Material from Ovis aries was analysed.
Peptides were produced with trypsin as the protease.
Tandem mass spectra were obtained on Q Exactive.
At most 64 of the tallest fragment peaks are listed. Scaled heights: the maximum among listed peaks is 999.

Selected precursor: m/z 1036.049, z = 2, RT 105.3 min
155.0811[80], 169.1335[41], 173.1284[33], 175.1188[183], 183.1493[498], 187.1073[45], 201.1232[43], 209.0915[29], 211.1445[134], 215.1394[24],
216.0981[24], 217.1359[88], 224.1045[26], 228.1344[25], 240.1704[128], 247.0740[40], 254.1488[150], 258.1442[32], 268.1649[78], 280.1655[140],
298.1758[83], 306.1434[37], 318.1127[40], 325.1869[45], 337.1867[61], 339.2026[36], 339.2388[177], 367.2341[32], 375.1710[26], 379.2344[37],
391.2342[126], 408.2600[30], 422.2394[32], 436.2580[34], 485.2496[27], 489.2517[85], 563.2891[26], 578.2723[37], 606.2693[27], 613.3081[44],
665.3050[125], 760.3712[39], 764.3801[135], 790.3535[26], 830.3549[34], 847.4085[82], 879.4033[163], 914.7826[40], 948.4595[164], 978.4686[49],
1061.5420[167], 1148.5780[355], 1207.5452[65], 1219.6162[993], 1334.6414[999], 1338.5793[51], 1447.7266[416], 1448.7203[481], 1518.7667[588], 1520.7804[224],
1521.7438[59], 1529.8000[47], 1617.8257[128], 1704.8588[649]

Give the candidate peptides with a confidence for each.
{"VGPISVAIDASLTSFQFYR": "99%"}

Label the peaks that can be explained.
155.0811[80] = internal GP, 169.1335[41] = n/a, 173.1284[33] = internal IS-CO, 175.1188[183] = y1, 183.1493[498] = internal PI-CO, 187.1073[45] = internal SV, 201.1232[43] = internal IS, 209.0915[29] = n/a, 211.1445[134] = internal PI, 215.1394[24] = internal LT,
216.0981[24] = n/a, 217.1359[88] = n/a, 224.1045[26] = n/a, 228.1344[25] = n/a, 240.1704[128] = n/a, 247.0740[40] = n/a, 254.1488[150] = b3, 258.1442[32] = internal SVA, 268.1649[78] = internal GPI, 280.1655[140] = internal PIS-H2O,
298.1758[83] = internal PIS, 306.1434[37] = n/a, 318.1127[40] = n/a, 325.1869[45] = n/a, 337.1867[61] = n/a, 339.2026[36] = n/a, 339.2388[177] = a4, 367.2341[32] = b4, 375.1710[26] = n/a, 379.2344[37] = n/a,
391.2342[126] = n/a, 408.2600[30] = n/a, 422.2394[32] = n/a, 436.2580[34] = b5-H2O, 485.2496[27] = y3, 489.2517[85] = n/a, 563.2891[26] = n/a, 578.2723[37] = n/a, 606.2693[27] = n/a, 613.3081[44] = y4,
665.3050[125] = n/a, 760.3712[39] = y5, 764.3801[135] = n/a, 790.3535[26] = n/a, 830.3549[34] = n/a, 847.4085[82] = y6, 879.4033[163] = n/a, 914.7826[40] = n/a, 948.4595[164] = y7, 978.4686[49] = n/a,
1061.5420[167] = y8, 1148.5780[355] = y9, 1207.5452[65] = n/a, 1219.6162[993] = y10, 1334.6414[999] = y11, 1338.5793[51] = n/a, 1447.7266[416] = y12, 1448.7203[481] = y12+i, 1518.7667[588] = y13, 1520.7804[224] = n/a,
1521.7438[59] = n/a, 1529.8000[47] = n/a, 1617.8257[128] = y14, 1704.8588[649] = y15

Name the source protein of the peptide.
Aryl hydrocarbon receptor nuclear translocator (JEQ12_000816, A0A836D8A4), residues 963 to 981 (shared; other genes: 1).

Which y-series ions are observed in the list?
y1, y3, y4, y5, y6, y7, y8, y9, y10, y11, y12, y13, y14 and y15.

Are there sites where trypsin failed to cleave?
No missed cleavages.

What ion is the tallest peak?
The ion observed at m/z 1334.6414 is y11. It represents the last 11 residues (DASLTSFQFYR), charge 1+.